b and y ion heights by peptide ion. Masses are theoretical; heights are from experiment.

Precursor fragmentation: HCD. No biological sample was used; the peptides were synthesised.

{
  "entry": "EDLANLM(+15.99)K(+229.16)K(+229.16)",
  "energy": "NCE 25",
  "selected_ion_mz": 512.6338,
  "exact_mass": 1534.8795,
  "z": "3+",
  "msms": [[554.352,100,"y5(2+)"],[440.788,77,"y3(2+)"],[589.870,64,"y6(2+)"],[497.330,57,"y4(2+)"],[367.270,32,"y2(2+)"],[245.077,22,"b2"],[376.276,18,"y1"],[646.412,16,"y7(2+)"],[358.161,13,"b3"],[429.198,4,"b4"],[703.926,4,"y8(2+)"],[543.241,3,"b5"],[656.325,2,"b6"]]
}

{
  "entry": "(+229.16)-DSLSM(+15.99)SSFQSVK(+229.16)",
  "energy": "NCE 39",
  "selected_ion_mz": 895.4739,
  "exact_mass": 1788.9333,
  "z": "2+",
  "msms": [[376.276,100,"y1"],[345.197,63,"b1"],[432.229,61,"b2"],[562.376,37,"y3"],[545.313,33,"b3"],[632.345,32,"b4"],[475.344,30,"y2"],[690.435,15,"y4"],[924.535,14,"y6"],[837.503,11,"y5"],[1011.567,10,"y7"],[779.381,2,"b5"],[866.413,2,"b6"],[953.445,2,"b7"],[1228.572,1,"b9"],[1414.672,1,"b11"]]
}

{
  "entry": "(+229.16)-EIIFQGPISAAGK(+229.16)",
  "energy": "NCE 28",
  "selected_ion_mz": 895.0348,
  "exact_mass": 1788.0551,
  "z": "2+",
  "msms": [[585.381,100,"b3"],[472.297,86,"b2"],[929.562,84,"y8"],[860.508,74,"b5"],[359.213,63,"b1"],[732.449,55,"b4"],[872.540,45,"y7"],[433.297,42,"y2"],[504.334,34,"y3"],[917.529,33,"b6"],[662.403,32,"y5"],[1204.689,32,"y10"],[1057.620,24,"y9"],[575.371,22,"y4"],[376.276,18,"y1"],[1317.773,15,"y11"],[1127.666,7,"b8"],[1214.698,6,"b9"],[1430.857,6,"y12"],[1356.772,5,"b11"],[1285.735,4,"b10"],[775.488,3,"y6"],[602.848,2,"y10(2+)"],[529.314,1,"y9(2+)"],[659.390,1,"y11(2+)"],[715.932,1,"y12(2+)"]]
}

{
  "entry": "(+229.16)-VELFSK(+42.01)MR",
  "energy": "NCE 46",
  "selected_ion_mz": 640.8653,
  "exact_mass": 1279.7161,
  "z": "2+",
  "msms": [[175.119,100,"y1"],[458.281,92,"b2"],[329.239,48,"b1"],[571.365,47,"b3"],[718.434,22,"b4"],[306.159,13,"y2"],[805.466,13,"b5"],[563.297,9,"y4"],[476.265,8,"y3"],[952.492,7,"y7"],[710.365,6,"y5"]]
}

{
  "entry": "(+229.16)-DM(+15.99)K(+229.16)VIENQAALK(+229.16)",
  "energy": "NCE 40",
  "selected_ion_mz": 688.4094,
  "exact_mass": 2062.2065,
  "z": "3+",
  "msms": [[376.276,100,"y1"],[560.397,78,"y3"],[489.360,65,"y2"],[631.434,60,"y4"],[345.197,41,"b1"],[873.536,28,"y6"],[1002.578,24,"y7"],[759.493,18,"y5"],[1115.662,18,"y8"],[474.783,14,"b4(2+)"],[786.498,13,"y10(2+)"],[652.868,11,"b7(2+)"],[716.897,11,"b8(2+)"],[1214.731,9,"y9"],[531.325,8,"b5(2+)"],[595.846,8,"b6(2+)"],[425.249,7,"b3(2+)"],[752.416,7,"b9(2+)"],[1687.945,6,"b11"],[787.934,3,"b10(2+)"],[948.559,3,"b4"],[380.250,2,"y5(2+)"],[492.233,2,"b2"],[844.476,2,"b11(2+)"],[860.016,2,"y11(2+)"]]
}

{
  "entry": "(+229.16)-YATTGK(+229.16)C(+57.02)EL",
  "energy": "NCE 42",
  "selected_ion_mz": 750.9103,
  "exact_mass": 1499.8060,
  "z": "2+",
  "msms": [[393.234,100,"b1"],[464.271,56,"b2"],[565.318,32,"b3"],[835.455,22,"y5"],[1108.587,16,"y8"],[936.502,15,"y6"],[1037.550,15,"y7"],[666.366,14,"b4"],[723.387,11,"b5"],[778.433,9,"y4"],[540.826,7,"b6(2+)"],[685.363,6,"b8(2+)"],[421.175,5,"y3"],[620.842,4,"b7(2+)"]]
}

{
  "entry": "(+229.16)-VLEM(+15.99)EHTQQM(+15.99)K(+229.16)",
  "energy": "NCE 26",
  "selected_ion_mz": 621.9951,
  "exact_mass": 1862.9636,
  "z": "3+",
  "msms": [[543.279,100,"b7(2+)"],[492.755,98,"b6(2+)"],[607.308,84,"b8(2+)"],[651.370,73,"y3"],[779.428,65,"y4"],[880.476,53,"y5"],[523.311,51,"y2"],[671.337,51,"b9(2+)"],[376.276,45,"y1"],[440.742,43,"y5(2+)"],[509.271,43,"y6(2+)"],[847.443,41,"b5"],[984.502,33,"b6"],[744.855,25,"b10(2+)"],[329.239,24,"b1"],[571.365,22,"b3"],[768.373,20,"y10(2+)"],[647.310,18,"y8(2+)"],[718.401,14,"b4"],[326.189,10,"y3(2+)"],[573.792,8,"y7(2+)"]]
}

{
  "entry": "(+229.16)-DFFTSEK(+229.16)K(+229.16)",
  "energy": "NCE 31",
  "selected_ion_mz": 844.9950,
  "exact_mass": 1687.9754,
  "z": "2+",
  "msms": [[672.900,100,"y7(2+)"],[345.197,49,"b1"],[733.534,29,"y2"],[1050.656,28,"y5"],[376.276,26,"y1"],[1197.724,26,"y6"],[1344.793,24,"y7"],[639.334,20,"b3"],[949.608,20,"y4"],[492.266,19,"b2"],[956.456,19,"b6"],[740.382,14,"b4"],[657.361,11,"b7(2+)"],[599.366,9,"y6(2+)"],[862.576,9,"y3"],[1313.714,9,"b7"],[475.308,7,"y4(2+)"],[525.832,6,"y5(2+)"]]
}

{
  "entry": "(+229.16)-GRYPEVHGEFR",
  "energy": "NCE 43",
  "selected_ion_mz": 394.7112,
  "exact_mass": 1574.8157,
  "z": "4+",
  "msms": [[416.729,100,"b5(2+)"],[322.187,56,"y2"],[508.251,46,"y4"],[222.150,39,"b2(2+)"],[175.119,35,"y1"],[303.682,19,"b3(2+)"],[323.159,15,"y5(2+)"],[352.208,10,"b4(2+)"],[645.310,9,"y5"],[466.264,8,"b6(2+)"],[287.192,6,"b1"],[451.230,6,"y3"],[832.451,5,"b5"],[443.293,3,"b2"],[744.379,2,"y6"],[873.421,2,"y7"]]
}

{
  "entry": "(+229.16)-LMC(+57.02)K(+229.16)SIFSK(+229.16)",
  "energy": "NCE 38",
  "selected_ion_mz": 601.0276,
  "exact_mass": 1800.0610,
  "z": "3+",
  "msms": [[610.376,100,"y3"],[376.276,83,"y1"],[729.914,77,"y8(2+)"],[343.254,74,"b1"],[539.811,67,"b5(2+)"],[596.353,65,"b6(2+)"],[463.308,54,"y2"],[664.394,41,"y7(2+)"],[810.492,39,"y5"],[713.404,35,"b8(2+)"],[723.460,29,"y4"],[496.295,25,"b4(2+)"],[474.295,24,"b2"],[669.888,22,"b7(2+)"],[584.379,17,"y6(2+)"],[634.325,12,"b3"]]
}

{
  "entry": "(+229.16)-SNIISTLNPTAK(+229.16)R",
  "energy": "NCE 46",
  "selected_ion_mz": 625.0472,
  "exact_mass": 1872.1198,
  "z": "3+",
  "msms": [[544.329,100,"b3"],[431.245,85,"b2"],[175.119,37,"y1"],[657.413,33,"b4"],[744.445,26,"b5"],[801.514,22,"y5"],[317.202,21,"b1"],[401.261,11,"y5(2+)"],[845.493,11,"b6"],[915.557,9,"y6"],[1216.721,9,"y9"],[458.282,4,"y6(2+)"],[603.414,4,"y3"],[704.462,4,"y4"],[1028.641,4,"y7"],[1072.620,4,"b8"],[1129.689,4,"y8"],[1329.805,4,"y10"],[532.377,3,"y2"],[608.864,3,"y9(2+)"],[665.406,3,"y10(2+)"],[958.577,3,"b7"],[302.211,2,"y3(2+)"],[514.824,2,"y7(2+)"],[850.011,2,"b12(2+)"]]
}

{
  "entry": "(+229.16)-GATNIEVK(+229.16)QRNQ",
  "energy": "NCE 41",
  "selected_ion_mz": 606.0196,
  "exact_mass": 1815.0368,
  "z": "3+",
  "msms": [[573.319,100,"b4"],[815.446,44,"b6"],[636.390,36,"b8(2+)"],[686.403,36,"b5"],[358.229,28,"b2"],[501.306,28,"y6(2+)"],[459.276,24,"b3"],[287.192,20,"b1"],[545.279,20,"y4"],[417.220,16,"y3"],[622.370,16,"y8(2+)"],[729.915,16,"y10(2+)"],[765.433,16,"y11(2+)"],[902.537,16,"y5"],[914.514,16,"b7"],[565.828,12,"y7(2+)"],[679.391,12,"y9(2+)"],[700.419,12,"b9(2+)"],[1001.605,12,"y6"],[1130.648,12,"y7"],[1243.732,4,"y8"],[1357.775,4,"y9"]]
}

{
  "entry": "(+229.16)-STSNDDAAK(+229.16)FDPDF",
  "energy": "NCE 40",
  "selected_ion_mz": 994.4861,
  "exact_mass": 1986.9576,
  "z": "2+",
  "msms": [[849.379,100,"b6"],[805.907,69,"b11(2+)"],[734.352,56,"b5"],[317.202,48,"b1"],[920.416,33,"b7"],[674.859,30,"b9(2+)"],[991.453,29,"b8"],[418.250,25,"b2"],[505.282,15,"b3"],[619.325,14,"b4"],[378.166,9,"y3"],[748.393,8,"b10(2+)"],[911.947,6,"b13(2+)"],[997.519,5,"y6"],[281.113,3,"y2"],[1139.593,3,"y8"]]
}

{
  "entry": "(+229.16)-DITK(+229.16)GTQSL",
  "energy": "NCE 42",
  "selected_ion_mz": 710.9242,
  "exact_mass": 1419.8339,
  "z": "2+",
  "msms": [[345.197,100,"b1"],[458.281,33,"b2"],[559.329,27,"b3"],[601.861,18,"b7(2+)"],[537.832,17,"b6(2+)"],[458.797,11,"b4(2+)"],[862.520,11,"y6"],[487.308,10,"b5(2+)"],[963.567,10,"y7"],[645.377,8,"b8(2+)"],[1076.651,6,"y8"],[132.102,4,"y1"],[219.134,4,"y2"],[347.193,1,"y3"],[538.829,1,"y8(2+)"]]
}